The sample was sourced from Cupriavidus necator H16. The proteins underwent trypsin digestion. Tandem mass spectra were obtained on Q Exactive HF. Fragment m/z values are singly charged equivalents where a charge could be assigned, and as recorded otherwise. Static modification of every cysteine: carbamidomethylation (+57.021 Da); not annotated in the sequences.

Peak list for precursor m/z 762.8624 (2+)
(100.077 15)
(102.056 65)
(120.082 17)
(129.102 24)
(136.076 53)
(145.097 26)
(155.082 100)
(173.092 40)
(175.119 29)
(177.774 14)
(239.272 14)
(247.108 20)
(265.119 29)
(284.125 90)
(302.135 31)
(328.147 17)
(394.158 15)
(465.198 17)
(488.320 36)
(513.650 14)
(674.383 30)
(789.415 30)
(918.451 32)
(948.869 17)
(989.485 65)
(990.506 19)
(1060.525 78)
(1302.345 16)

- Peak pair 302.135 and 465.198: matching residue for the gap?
  The spacing of 163.063 matches tyrosine (Y), whose residue mass is 163.063.

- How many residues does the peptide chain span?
  Residues: 14.

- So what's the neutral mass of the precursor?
  In daltons, 1523.710, from (m/z − 1.00728) × 2.

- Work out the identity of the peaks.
  155.082 b2-H2O, 284.125 b3-H2O, 1060.525 y10, 102.056 imm. E, 989.485 y9, 136.076 imm. Y, 173.092 b2, 488.320 y4, 918.451 y8, 302.135 b3, 674.383 y6, 789.415 y7, 175.119 y1, 145.097 a2, 465.198 b4, 394.158 internal TEY

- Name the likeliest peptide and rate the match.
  {"ATEYAAEDADVTLR": "99%"}